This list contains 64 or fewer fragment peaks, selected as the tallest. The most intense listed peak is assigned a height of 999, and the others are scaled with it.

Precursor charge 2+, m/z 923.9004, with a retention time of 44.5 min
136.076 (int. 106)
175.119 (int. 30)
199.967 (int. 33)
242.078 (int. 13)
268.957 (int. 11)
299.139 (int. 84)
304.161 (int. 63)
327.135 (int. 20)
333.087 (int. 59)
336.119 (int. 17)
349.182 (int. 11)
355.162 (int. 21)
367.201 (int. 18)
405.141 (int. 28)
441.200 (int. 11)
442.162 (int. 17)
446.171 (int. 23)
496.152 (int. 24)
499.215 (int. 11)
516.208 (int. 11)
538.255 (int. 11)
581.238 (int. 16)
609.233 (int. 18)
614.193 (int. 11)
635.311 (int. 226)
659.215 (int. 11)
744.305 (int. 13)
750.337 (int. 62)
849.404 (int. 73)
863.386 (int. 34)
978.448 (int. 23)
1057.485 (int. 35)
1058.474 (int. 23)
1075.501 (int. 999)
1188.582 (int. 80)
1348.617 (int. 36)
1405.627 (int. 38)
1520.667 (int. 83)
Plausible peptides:
  YYN[+0.9840]GC[+57.0215]IPEVDGTQSSR (99%)
Calculated mass: 1845.7839 Da | Error: +1.2 ppm | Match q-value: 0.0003 | From protein: Methionine--tRNA ligase (metG, A0A0B7GWC0) | Residues: 405-420 | Order not fixed by the main ion series: G11-Q13
Peak labels:
136.076 (int. 106) <immonium Y>
175.119 (int. 30) <y1>
199.967 (int. 33) <n/a>
242.078 (int. 13) <n/a>
268.957 (int. 11) <n/a>
299.139 (int. 84) <a2>
304.161 (int. 63) <n/a>
327.135 (int. 20) <b2>
333.087 (int. 59) <int(N[+0.9840]GC[+57.0215])>
336.119 (int. 17) <int(YN[+0.9840]G)>
349.182 (int. 11) <y3>
355.162 (int. 21) <n/a>
367.201 (int. 18) <n/a>
405.141 (int. 28) <n/a>
441.200 (int. 11) <int(PEVD)>
442.162 (int. 17) <b3>
446.171 (int. 23) <int(N[+0.9840]GC[+57.0215]I)>
496.152 (int. 24) <int(YN[+0.9840]GC[+57.0215])>
499.215 (int. 11) <n/a>
516.208 (int. 11) <n/a>
538.255 (int. 11) <y10 2+>
581.238 (int. 16) <n/a>
609.233 (int. 18) <n/a>
614.193 (int. 11) <n/a>
635.311 (int. 226) <y6>
659.215 (int. 11) <b5>
744.305 (int. 13) <n/a>
750.337 (int. 62) <y7>
849.404 (int. 73) <y8>
863.386 (int. 34) <n/a>
978.448 (int. 23) <y9>
1057.485 (int. 35) <y10-H2O>
1058.474 (int. 23) <y10-NH3>
1075.501 (int. 999) <y10>
1188.582 (int. 80) <y11>
1348.617 (int. 36) <y12>
1405.627 (int. 38) <y13>
1520.667 (int. 83) <y14>

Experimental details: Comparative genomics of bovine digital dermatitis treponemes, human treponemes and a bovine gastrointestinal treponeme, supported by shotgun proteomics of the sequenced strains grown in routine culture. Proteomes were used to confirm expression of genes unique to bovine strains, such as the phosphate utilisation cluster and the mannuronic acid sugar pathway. Experimental condition: organism: Treponema phagedenis; material: cell pellet. Proteins were cut into peptides with trypsin. Spectra were acquired on Q Exactive.